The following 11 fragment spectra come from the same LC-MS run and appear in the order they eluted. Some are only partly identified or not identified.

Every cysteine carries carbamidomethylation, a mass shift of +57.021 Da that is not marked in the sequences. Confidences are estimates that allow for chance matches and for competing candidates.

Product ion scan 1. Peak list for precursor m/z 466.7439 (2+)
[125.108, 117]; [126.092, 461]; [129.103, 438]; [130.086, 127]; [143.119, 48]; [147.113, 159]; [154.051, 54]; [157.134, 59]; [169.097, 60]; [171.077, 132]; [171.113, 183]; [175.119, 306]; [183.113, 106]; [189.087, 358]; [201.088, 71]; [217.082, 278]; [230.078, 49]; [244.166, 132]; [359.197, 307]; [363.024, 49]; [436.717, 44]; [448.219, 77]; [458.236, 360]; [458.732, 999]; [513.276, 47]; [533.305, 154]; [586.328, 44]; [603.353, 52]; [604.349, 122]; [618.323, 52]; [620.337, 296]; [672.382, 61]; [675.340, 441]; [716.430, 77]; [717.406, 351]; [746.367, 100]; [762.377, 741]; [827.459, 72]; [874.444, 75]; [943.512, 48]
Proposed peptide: (ac)-KSGGLTGDR (confidence 0.90)
Precursor mass error: +1.0 ppm
Marked peaks: 175.12 y1, 448.22 y4, 618.32 y6, 675.34 y7, 762.38 y8, 171.11 b1, 143.12 a1, 458.24 precursor-NH3^2

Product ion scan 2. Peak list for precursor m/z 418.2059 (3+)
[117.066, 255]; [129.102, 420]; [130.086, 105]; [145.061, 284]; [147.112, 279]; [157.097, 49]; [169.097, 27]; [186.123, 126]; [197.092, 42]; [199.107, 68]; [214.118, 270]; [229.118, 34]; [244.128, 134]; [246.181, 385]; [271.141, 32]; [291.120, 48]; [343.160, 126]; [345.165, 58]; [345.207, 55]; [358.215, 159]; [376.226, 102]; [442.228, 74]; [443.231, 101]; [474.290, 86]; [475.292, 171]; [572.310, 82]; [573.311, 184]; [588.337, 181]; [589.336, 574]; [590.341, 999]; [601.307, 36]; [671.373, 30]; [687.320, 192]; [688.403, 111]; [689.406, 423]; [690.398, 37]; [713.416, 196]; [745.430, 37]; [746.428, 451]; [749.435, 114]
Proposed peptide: unassigned

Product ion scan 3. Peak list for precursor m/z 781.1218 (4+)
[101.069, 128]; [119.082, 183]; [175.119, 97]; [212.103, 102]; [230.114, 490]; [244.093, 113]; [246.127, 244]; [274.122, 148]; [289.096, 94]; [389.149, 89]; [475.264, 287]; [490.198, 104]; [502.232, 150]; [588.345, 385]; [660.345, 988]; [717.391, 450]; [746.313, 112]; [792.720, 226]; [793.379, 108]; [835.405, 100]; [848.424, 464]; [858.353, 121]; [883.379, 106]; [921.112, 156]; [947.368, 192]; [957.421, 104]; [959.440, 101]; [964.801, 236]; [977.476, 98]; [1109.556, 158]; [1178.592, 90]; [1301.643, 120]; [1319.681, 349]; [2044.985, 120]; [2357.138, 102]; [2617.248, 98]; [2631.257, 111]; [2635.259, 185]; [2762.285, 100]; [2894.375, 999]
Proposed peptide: TQMEQQPNVDVRPQLAQCQMELTQAR, carrying a sodium ion in place of a proton (+21.982 Da) at an undetermined site (confidence 0.40)
Marked peaks: 175.12 y1, 475.26 y4, 588.35 y5, 717.39 y6, 848.42 y7, 792.72 y20^3, 835.41 y21^3, 921.11 y23^3, 964.80 y24^3, 230.11 b2, 490.20 b4, 746.31 b6, 957.42 b8, 212.10 b2-H2O, 389.15 int(QME), 502.23 int(QMEL)

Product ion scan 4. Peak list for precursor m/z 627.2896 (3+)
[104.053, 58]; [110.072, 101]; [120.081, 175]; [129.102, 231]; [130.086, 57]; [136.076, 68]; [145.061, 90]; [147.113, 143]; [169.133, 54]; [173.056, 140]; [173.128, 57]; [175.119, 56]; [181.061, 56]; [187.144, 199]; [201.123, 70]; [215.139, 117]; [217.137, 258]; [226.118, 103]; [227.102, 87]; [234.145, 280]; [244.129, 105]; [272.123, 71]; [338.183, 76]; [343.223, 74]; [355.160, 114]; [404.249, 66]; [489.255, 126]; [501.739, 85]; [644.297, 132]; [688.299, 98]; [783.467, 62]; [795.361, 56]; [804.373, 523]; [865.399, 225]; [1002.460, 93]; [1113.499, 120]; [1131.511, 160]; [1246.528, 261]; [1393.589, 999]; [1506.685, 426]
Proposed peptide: N(deam)GVTLFDEHSNEMGISK at M+1 (confidence 0.90)
Marked peaks: 147.11 y1, 234.15 y2, 404.25 y4, 865.40 y8, 1002.46 y9, 501.74 y9^2, 1131.51 y10, 1246.53 y11, 1393.59 y12, 1506.69 y13, 804.37 y14^2, 173.06 b2, 272.12 b3, 129.10 y1-H2O, 130.09 y1-NH3, 1113.50 y10-H2O, 688.30 y12-H2O^2, 795.36 y14-H2O^2, 355.16 b4-H2O, 145.06 a2, 244.13 a3, 173.13 int(VT-CO), 187.14 int(TL-CO), 201.12 int(VT), 215.14 int(TL), 104.05 imm(M), 110.07 imm(H), 120.08 imm(F)

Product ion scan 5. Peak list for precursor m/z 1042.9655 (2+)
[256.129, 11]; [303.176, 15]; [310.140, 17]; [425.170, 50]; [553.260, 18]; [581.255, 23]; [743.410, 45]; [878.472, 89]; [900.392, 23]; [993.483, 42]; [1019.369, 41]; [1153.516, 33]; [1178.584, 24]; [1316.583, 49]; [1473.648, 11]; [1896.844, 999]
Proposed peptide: TSPPDDGVYCN(deam)GLYLEGAR (confidence 0.90)
Precursor mass error: +0.4 ppm
Marked peaks: 303.18 y3, 878.47 y8, 993.48 y9, 1153.52 y10, 1316.58 y11, 900.39 y16^2, 1896.84 y17, 310.14 int(PPD), 581.26 int(PPDDGV)

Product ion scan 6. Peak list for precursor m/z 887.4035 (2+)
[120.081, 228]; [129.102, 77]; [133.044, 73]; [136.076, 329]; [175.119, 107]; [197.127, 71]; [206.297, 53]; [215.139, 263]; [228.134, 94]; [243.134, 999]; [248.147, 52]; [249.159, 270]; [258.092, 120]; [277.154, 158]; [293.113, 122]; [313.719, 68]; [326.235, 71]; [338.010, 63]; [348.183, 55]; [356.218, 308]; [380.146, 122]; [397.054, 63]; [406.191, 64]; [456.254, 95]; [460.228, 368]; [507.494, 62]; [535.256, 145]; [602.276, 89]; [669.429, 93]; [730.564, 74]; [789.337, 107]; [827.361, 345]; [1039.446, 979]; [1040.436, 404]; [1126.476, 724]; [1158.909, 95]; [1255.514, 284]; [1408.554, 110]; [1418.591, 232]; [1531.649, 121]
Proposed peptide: LELYESPDYEGW(ox)TR (confidence 0.70)
Marked peaks: 175.12 y1, 535.26 y4, 827.36 y6, 1039.45 y8, 1126.48 y9, 1255.51 y10, 1418.59 y11, 1531.65 y12, 243.13 b2, 356.22 b3, 460.23 y3-H2O, 215.14 a2, 249.16 int(LY-CO), 277.15 int(LY), 293.11 int(YE), 380.15 int(YES), 136.08 imm(Y)

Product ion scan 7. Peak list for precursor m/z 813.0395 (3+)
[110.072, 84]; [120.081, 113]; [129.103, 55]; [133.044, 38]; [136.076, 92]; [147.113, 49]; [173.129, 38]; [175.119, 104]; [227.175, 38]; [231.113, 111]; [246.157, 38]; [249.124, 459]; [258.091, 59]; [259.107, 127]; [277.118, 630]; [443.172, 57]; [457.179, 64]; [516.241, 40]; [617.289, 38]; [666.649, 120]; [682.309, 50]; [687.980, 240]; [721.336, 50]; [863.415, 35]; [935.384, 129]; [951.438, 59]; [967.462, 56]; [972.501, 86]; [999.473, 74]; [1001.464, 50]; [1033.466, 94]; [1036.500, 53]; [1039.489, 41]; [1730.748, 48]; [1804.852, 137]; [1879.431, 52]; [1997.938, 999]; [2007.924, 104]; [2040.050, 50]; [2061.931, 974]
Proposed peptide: EFVPCGQWM(ox)HIDATNVM(ox)ITR (confidence 0.35)
Marked peaks: 175.12 y1, 1804.85 y15, 2061.93 y17, 687.98 y17^3, 277.12 b2, 1997.94 y17-CH4SO, 259.11 b2-H2O, 249.12 a2, 258.09 int(PC), 443.17 int(PCGQ), 110.07 imm(H), 120.08 imm(F), 133.04 imm(C(cam))

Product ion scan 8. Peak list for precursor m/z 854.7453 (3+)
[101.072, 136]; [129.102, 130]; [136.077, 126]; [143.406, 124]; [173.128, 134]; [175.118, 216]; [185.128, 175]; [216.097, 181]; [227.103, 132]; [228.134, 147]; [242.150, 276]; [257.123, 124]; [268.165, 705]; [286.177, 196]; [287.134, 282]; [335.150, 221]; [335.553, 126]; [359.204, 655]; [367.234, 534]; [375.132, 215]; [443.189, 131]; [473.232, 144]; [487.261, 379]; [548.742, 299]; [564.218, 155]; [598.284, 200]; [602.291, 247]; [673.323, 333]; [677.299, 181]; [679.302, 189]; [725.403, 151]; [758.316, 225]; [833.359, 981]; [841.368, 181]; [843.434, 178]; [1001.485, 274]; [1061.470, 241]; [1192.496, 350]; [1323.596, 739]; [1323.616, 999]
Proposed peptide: SQAVNQM(ox)LLLQQMDICADQPSR (confidence 0.90)
Precursor mass error: +4.1 ppm
Marked peaks: 175.12 y1, 359.20 y3, 487.26 y4, 602.29 y5, 673.32 y6, 833.36 y7, 1061.47 y9, 1192.50 y10, 216.10 b2, 287.13 b3, 758.32 b7-NH3, 375.13 int(QMD), 101.07 imm(Q)

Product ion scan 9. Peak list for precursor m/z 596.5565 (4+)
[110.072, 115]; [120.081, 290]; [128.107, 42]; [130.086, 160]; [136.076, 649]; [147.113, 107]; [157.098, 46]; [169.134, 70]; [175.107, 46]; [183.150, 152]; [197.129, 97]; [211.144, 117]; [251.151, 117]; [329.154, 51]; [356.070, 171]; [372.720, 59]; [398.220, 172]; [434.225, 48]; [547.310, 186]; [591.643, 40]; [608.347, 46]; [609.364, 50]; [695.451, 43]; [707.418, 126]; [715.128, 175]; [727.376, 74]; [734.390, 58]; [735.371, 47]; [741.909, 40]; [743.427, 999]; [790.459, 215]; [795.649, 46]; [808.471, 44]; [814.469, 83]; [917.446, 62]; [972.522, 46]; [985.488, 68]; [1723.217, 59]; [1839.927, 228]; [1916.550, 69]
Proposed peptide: TTPLEAASEIDRNHIMDLLSR at M+1 (confidence 0.40)
Marked peaks: 734.39 y6, 741.91 y12^2, 985.49 y17^2, 727.38 y19^3, 175.11 a2, 110.07 imm(H)

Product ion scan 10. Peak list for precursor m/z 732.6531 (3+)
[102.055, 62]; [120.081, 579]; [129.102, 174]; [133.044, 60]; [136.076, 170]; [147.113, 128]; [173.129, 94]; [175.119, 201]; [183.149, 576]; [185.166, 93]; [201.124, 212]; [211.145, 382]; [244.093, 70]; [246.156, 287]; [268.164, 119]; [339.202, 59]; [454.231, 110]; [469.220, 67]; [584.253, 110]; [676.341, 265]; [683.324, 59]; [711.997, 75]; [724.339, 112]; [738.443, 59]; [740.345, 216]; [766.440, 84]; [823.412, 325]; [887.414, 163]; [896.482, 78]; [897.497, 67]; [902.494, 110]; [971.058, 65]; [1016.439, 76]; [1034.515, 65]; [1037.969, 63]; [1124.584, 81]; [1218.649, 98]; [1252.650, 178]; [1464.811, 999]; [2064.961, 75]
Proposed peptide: DLNECSYSPIEFGVDFM(ox)R at M+1 (confidence 0.85)
Marked peaks: 175.12 y1, 469.22 y3, 584.25 y4, 683.32 y5, 740.35 y6, 887.41 y7, 1016.44 y8, 676.34 y6-CH4SO, 823.41 y7-CH4SO, 201.12 a2, 102.06 imm(E), 120.08 imm(F), 133.04 imm(C(cam)), 136.08 imm(Y)

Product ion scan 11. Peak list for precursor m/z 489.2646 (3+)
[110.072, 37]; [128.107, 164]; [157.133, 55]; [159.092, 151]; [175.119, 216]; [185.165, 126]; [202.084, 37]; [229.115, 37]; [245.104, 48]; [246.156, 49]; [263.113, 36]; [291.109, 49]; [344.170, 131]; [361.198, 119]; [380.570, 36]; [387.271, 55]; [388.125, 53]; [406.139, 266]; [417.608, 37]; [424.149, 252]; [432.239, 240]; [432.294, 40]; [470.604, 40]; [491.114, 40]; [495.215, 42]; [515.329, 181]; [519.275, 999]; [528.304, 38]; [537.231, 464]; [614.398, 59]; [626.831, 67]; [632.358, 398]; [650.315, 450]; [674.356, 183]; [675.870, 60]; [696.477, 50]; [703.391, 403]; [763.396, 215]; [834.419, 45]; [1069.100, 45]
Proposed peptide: (ac)-EHDIILAISAWR (confidence 0.90)
Precursor mass error: -0.4 ppm
Marked peaks: 175.12 y1, 361.20 y2, 432.24 y3, 519.28 y4, 632.36 y5, 703.39 y6, 424.15 b3, 537.23 b4, 650.32 b5, 763.40 b6, 344.17 y2-NH3, 291.11 b2-H2O, 406.14 b3-H2O, 110.07 imm(H), 159.09 imm(W)

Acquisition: Material from Drosophila melanogaster was analysed. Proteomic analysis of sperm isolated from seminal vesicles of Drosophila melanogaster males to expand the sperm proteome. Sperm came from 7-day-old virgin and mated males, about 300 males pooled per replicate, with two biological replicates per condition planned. Sample details: strain: w1118; material: sperm from seminal vesicles; time: 7 days old; medium: cornmeal medium. Proteins were cut into peptides with trypsin. For these measurements the instrument was Q Exactive.